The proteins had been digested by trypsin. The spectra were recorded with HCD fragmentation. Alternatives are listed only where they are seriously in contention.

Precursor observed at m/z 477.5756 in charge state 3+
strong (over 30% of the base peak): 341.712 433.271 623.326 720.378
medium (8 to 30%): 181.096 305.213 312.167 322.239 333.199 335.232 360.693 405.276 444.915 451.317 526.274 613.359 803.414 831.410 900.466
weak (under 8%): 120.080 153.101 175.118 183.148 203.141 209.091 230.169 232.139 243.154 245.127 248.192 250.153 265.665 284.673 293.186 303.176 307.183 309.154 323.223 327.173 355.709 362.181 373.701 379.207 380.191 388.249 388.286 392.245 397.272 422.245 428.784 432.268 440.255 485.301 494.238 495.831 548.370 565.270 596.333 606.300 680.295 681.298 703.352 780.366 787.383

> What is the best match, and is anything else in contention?
[+304.2071]-QPT[+79.9663]PPFFGR [very high, 99%]

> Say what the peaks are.
m/z 120.080: imm F
m/z 175.118: y1+
m/z 232.139: y2+
m/z 245.127: int. PF
m/z 305.213: tag ion
m/z 312.167: y5++
m/z 360.693: y6++
m/z 362.181: y3-NH3+
m/z 379.207: y3+
m/z 405.276: a1+
m/z 433.271: b1+
m/z 444.915: precursor-H3PO4+++
m/z 526.274: y4+
m/z 606.300: y5-NH3+
m/z 613.359: b3-H3PO4+
m/z 623.326: y5+
m/z 703.352: y6-NH3+
m/z 720.378: y6+
m/z 803.414: y7-H3PO4+
m/z 900.466: y8-H3PO4+

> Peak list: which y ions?
y1, y2, y3, y4, y5 and y6.

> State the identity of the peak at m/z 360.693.
m/z: 360.693 | Ion: y6++ | Description: the last 6 residues (PPFFGR), charge 2+

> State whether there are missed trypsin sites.
No site was missed.

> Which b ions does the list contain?
b1.